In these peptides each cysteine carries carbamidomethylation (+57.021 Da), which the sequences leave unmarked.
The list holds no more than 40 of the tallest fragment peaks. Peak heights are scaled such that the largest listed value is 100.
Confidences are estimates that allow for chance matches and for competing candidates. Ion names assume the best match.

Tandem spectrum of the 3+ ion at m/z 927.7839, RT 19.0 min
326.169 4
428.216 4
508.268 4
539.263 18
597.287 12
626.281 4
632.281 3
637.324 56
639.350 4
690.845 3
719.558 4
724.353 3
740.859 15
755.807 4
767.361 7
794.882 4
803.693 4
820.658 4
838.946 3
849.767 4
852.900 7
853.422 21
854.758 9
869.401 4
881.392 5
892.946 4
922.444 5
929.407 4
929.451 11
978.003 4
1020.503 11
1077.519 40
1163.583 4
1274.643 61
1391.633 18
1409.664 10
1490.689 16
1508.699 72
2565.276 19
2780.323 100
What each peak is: 881.392 -> y8, 1077.519 -> y10, 539.263 -> y10^2, 637.324 -> y12^2, 1020.503 -> y20^2, 2565.276 -> y25, 1409.664 -> b14, 1508.699 -> b15, 852.900 -> b17^2, 1274.643 -> y25-NH3^2, 724.353 -> b7-H2O, 632.281 -> b12-H2O^2, 1391.633 -> b14-H2O, 1490.689 -> b15-H2O, 326.169 -> internal PEV
Sequence: ESPEVTVSMHSPAGVPVPVDGFSQEAK
Conf.: toss-up
Alternative assignments: n/a

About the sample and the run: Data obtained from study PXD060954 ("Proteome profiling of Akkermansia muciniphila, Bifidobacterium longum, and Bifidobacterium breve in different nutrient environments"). Sample from Akkermansia muciniphila ATCC BAA-835. The study asks how glycans shape growth and protein expression of Akkermansia muciniphila, Bifidobacterium breve and Bifidobacterium longum in monoculture and pairwise co-culture. Cultures were grown anaerobically for 24 h in BHI base medium alone or with glucose + N-acetylglucosamine, mucin or arabinoxylan, with three biological replicates each, and analysed by label-free proteomics. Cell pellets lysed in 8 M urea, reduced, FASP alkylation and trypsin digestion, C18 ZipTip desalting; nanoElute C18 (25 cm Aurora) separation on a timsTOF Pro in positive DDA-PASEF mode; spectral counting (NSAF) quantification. Conditions of this sample: strain: ATCC BAA-835; treatment: monoculture; medium: BHI base medium; material: cell pellet; time: 24 h. Enzyme: trypsin. Recorded on timsTOF Pro.